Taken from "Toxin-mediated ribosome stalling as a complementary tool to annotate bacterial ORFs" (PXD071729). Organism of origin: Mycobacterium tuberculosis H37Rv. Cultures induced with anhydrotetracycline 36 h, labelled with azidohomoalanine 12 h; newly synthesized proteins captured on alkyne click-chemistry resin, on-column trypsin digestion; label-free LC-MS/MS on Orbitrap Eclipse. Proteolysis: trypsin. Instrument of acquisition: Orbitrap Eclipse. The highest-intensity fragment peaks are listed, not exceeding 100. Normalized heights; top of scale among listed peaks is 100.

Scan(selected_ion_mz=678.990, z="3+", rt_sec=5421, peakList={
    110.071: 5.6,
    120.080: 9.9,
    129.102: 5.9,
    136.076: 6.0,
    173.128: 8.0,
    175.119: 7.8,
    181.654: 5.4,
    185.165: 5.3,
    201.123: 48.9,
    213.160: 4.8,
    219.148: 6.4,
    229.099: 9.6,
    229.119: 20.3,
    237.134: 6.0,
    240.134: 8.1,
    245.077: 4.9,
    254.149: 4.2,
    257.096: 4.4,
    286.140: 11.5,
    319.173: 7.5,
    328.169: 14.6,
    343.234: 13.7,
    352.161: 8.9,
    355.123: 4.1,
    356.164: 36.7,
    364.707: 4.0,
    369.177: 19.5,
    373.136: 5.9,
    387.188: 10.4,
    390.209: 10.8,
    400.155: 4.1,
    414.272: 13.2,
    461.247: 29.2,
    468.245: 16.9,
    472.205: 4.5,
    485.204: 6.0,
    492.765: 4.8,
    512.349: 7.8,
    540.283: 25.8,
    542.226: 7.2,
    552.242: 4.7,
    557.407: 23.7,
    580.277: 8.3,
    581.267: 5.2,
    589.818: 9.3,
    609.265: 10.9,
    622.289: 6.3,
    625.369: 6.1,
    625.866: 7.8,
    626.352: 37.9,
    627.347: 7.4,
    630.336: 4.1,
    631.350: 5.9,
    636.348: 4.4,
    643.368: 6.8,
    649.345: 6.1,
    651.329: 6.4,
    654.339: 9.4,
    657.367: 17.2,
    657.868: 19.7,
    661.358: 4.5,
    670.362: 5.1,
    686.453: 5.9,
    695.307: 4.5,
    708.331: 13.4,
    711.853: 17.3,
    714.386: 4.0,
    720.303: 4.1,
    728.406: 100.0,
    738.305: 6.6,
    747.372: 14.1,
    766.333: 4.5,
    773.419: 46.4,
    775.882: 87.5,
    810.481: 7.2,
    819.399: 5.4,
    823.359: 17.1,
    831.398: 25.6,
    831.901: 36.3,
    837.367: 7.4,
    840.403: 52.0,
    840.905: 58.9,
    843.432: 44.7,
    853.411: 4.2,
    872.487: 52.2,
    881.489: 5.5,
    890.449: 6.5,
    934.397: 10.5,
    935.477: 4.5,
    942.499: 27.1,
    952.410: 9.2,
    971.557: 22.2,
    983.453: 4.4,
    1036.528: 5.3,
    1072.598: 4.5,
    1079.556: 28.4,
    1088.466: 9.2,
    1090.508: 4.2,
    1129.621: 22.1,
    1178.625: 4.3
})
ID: C[Pyro-carbamidomethyl]LVEGADEVHVDPGIAASGR
Estimated confidence: 75%
Alternatives: none of these (25%)
Annotated peaks:
m/z 110.071: imm. H
m/z 175.119: y1
m/z 185.165: internal-LV-CO
m/z 201.123: internal-VE-CO
m/z 213.160: internal-LV
m/z 229.099: a2
m/z 229.119: internal-VE
m/z 237.134: internal-VH
m/z 245.077: internal-DE
m/z 257.096: b2
m/z 286.140: internal-VEG
m/z 319.173: y3
m/z 328.169: a3
m/z 352.161: internal-HVD
m/z 356.164: b3
m/z 364.707: y8^2
m/z 369.177: internal-VDPG
m/z 373.136: internal-EGAD
m/z 390.209: y4
m/z 461.247: y5
m/z 485.204: b4
m/z 540.283: y11^2
m/z 542.226: b5
m/z 589.818: y12^2
m/z 631.350: y7
m/z 654.339: y13^2
m/z 711.853: y14^2
m/z 728.406: y8
m/z 747.372: y15^2
m/z 775.882: y16^2
m/z 831.398: y17-H2O^2
m/z 831.901: y17-H2O^2 M+1
m/z 840.403: y17^2
m/z 840.905: y17^2 M+1
m/z 843.432: y9
m/z 942.499: y10
m/z 1079.556: y11
m/z 1178.625: y12